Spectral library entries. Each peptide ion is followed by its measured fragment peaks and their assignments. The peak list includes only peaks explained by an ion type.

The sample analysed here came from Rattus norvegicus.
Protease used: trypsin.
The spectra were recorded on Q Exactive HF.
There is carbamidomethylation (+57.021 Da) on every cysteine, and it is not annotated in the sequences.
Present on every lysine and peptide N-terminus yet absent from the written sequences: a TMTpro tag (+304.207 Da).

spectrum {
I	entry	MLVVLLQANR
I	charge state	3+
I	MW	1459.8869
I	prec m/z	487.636
#M/Z	norm. int. (%)	Annotation
112.0868	2	Imm-R-NH3
158.0923	3	y1-NH3+
175.1189	13	y1+
185.1647	5	internal-LV-CO
186.0872	1	internal-AN
199.1804	6	internal-LL-CO
200.1029	1	internal-QA
213.1597	3	internal-LV
227.1754	2	internal-LL
242.1499	4	internal-LQ
272.1354	6	y2-NH3+
289.1619	5	y2+
305.2144	3	tag ion
313.1872	1	internal-LQA
314.1460	1	internal-QAN
343.1724	4	y3-NH3+
355.2339	2	internal-LLQ
360.1989	17	y3+
408.2598	5	a1+
436.2548	36	b1+
470.2469	5	y4-H2O+
471.2301	11	y4-NH3+
521.3437	7	a2+
549.3386	77	b2+
584.3145	4	y5-NH3+
601.3414	58	y5+
620.4122	9	a3+
648.4071	100	b3+
697.3986	3	y6-NH3+
714.4257	45	y6+
719.4812	3	a4+
747.4755	61	b4+
796.4676	1	y7-NH3+
813.4937	21	y7+
860.5592	10	b5+
912.5627	2	y8+
}
Match confidence: confident, 99%

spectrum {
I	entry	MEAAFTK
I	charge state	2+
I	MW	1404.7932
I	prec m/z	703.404
#M/Z	norm. int. (%)	Annotation
120.0808	29	Imm-F
305.2146	79	tag ion
408.2603	17	a1+
436.2551	48	b1+
451.3202	100	y1+
552.3685	50	y2+
565.2978	49	b2+
636.3353	57	b3+
679.3742	18	a4+
699.4373	56	y3+
707.3721	84	b4+
770.4739	37	y4+
826.4427	15	a5+
841.5106	37	y5+
854.4402	54	b5+
955.4864	30	b6+
970.5551	30	y6+
}
Match confidence: confident, 99%

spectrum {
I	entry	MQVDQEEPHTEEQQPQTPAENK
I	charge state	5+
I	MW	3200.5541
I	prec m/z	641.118
#M/Z	norm. int. (%)	Annotation
110.0712	30	Imm-H
141.1023	18	internal-PA-CO
169.0972	19	internal-PA
198.1237	9	internal-QP-CO
226.1187	42	internal-QP
235.1190	13	internal-PH
244.0928	10	internal-DQ
298.1399	13	internal-PAE
305.2146	35	tag ion
309.1556	11	internal-PQT-H2O
327.1664	30	internal-PQT
408.2601	8	a1+
436.2549	73	b1+
451.3200	59	y1+
564.3139	100	b2+
565.3633	49	y2+
594.2523	11	internal-PHTEE
663.3826	29	b3+
676.3958	8	y3-H2O+
694.4061	33	y3+
722.3104	16	internal-PHTEEQ
765.4434	24	y4+
778.4089	31	b4+
845.4716	12	y5-NH3+
862.4960	95	y5+
906.4674	8	b5+
963.5439	19	y6+
1035.5105	14	b6+
1164.5535	33	b7+
1398.6656	11	b9+
1499.7124	10	b10+
1610.7448	10	b11-H2O+
1628.7534	15	b11+
1739.7776	13	b12-H2O+
1757.7976	37	b12+
1867.8420	11	b13-H2O+
1885.8586	36	b13+
1995.8958	13	b14-H2O+
2013.9130	28	b14+
}
Match confidence: confident, 99%